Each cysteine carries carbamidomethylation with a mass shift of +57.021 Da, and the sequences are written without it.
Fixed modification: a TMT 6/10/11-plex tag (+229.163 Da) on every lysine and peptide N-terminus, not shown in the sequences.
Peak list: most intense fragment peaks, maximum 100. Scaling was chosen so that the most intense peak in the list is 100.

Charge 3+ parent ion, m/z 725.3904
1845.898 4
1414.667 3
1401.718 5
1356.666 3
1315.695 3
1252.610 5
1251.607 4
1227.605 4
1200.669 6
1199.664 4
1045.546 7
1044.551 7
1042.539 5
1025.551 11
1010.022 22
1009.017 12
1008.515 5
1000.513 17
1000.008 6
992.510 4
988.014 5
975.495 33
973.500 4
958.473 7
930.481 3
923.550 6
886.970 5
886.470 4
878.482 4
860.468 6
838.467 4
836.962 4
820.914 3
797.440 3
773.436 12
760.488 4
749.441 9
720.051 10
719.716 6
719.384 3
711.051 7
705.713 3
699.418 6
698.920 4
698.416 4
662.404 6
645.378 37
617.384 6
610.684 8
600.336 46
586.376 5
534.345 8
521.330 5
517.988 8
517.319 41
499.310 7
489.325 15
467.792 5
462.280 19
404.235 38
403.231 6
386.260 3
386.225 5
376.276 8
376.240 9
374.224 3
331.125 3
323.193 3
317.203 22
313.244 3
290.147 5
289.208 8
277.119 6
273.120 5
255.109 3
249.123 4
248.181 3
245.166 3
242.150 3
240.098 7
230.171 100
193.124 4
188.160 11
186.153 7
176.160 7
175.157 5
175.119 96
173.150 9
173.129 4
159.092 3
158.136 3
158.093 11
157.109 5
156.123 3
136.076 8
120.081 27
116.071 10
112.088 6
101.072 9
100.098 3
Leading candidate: SSLQQSDFEYKLDR (0.99)
Modifications: only the fixed ones
Molecular formula: C90[13C]8H154N22[15N]2O31
Mass error: +3.3 ppm
Explained intensity: 70%
Backbone bonds with an ion: 12 of 13
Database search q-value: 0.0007
Protein match: Nebulin (Neb, A0A571BF58)
Organism: Mus musculus
Order not shown by the fragments: F8-E9
Peak labels: Imm-Q (101.072), Imm-R-NH3 (112.088), Imm-F (120.081), Imm-Y (136.076), y1-H2O (157.109), y1-NH3 (158.093), y1 (175.119), whole tag (230.171), internal LQ (242.150), internal FE-CO (249.123), y2-NH3 (273.120), internal FE (277.119), a1 (289.208), y2 (290.147), b1 (317.203), internal QSD (331.125), a2 (376.240), b2-H2O (386.225), y3 (403.231), b2 (404.235), y5(2+) (462.280), a3 (489.325), b3-H2O (499.310), b3 (517.319), internal YK (521.330), internal KLD (586.376), y7(2+) (600.336), a4 (617.384), b4 (645.378), precursor-H2O(3+) (719.384), precursor-NH3(3+) (719.716), precursor-NH3(3+)+i (720.051), internal YKLD (749.441), y4 (760.488), b5 (773.436), internal FEYK (797.440), y11-NH3(2+) (820.914), b6 (860.468), b11(2+) (886.470), b11(2+)+i (886.970), y5 (923.550), b7-NH3 (958.473), b7 (975.495), y7 (1199.664), y7+i (1200.669), b9 (1251.607), b9+i (1252.610), y9 (1401.718), b10 (1414.667)

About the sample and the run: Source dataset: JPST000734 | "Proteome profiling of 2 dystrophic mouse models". Species sampled: Mus musculus. Muscle cryosections lysed in SDS, filter-aided digestion with trypsin, TMT10plex labelling, IPG-IEF pH 3.7-4.9 peptide fractionation; nanoLC C18 with DMSO/formic acid gradient, Q Exactive data-dependent top-5 HCD. Enzyme used for proteolysis: trypsin. These are HCD spectra acquired on Q Exactive.